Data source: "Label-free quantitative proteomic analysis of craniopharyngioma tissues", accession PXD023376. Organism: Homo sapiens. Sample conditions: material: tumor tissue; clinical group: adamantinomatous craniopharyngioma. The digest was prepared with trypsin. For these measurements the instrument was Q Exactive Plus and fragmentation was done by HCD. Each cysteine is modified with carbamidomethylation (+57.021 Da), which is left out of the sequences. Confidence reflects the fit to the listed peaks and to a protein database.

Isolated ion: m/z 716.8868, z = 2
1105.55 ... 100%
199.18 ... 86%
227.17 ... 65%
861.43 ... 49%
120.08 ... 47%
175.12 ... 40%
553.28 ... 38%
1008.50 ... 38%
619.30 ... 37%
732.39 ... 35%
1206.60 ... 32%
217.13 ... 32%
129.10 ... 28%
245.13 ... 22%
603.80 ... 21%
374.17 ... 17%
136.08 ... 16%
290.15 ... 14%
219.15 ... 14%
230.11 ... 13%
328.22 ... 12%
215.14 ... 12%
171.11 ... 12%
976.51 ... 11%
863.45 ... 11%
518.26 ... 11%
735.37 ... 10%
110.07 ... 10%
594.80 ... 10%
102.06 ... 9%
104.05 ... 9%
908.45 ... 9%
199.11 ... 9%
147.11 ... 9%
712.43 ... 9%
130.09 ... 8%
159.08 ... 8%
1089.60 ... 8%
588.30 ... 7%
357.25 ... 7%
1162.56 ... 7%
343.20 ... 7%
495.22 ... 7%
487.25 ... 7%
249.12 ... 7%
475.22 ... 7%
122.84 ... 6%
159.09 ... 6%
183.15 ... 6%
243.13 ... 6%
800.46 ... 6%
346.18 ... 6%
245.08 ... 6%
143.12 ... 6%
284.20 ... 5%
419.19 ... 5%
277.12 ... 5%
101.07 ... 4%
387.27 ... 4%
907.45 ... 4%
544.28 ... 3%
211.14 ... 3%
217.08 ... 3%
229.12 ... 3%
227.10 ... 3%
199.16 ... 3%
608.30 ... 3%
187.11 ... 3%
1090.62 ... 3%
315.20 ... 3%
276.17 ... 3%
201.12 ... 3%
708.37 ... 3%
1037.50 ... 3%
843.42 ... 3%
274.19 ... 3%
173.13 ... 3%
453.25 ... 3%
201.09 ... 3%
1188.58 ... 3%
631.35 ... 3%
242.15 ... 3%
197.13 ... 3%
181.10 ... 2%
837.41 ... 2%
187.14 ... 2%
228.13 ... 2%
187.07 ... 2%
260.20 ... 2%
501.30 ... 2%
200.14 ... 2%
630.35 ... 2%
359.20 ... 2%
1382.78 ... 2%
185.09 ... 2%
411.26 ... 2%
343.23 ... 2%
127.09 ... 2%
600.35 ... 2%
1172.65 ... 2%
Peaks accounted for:
* 175.12 = y1
* 290.15 = y2
* 419.19 = y3
* 518.26 = y4
* 619.30 = y5
* 732.39 = y6
* 861.43 = y7
* 1008.50 = y8
* 1105.55 = y9
* 553.28 = y9^2
* 1206.60 = y10
* 603.80 = y10^2
* 227.17 = b2
* 328.22 = b3
* 843.42 = y7-H2O
* 544.28 = y9-H2O^2
* 594.80 = y10-H2O^2
* 199.18 = a2
* 708.37 = prec-NH3^2
* 171.11 = int. TP-CO
* 173.13 = int. TV-CO
* 181.10 = int. TP-H2O
* 187.14 = int. IT-CO
* 197.13 = int. IT-H2O
* 199.11 = int. TP
* 201.12 = int. TV
* 215.14 = int. IT
* 217.08 = int. ED-CO
* 217.13 = int. PF-CO
* 229.12 = int. VE
* 243.13 = int. EL
* 245.08 = int. ED
* 245.13 = int. PF
* 249.12 = int. FE-CO
* 277.12 = int. FE
* 346.18 = int. TPF
* 374.17 = int. PFE
* 475.22 = int. TPFE
* 487.25 = int. PFEL
* 588.30 = int. PFELT
* 102.06 = imm. E
* 120.08 = imm. F
Likeliest peptide: LITPFELTVEDR 0.99
Monoisotopic mass: 1431.7609 Da | Matched intensity: 72% | Bond coverage: 10 of 11 | Observed mass: 1431.759 Da | Order taken from the database: none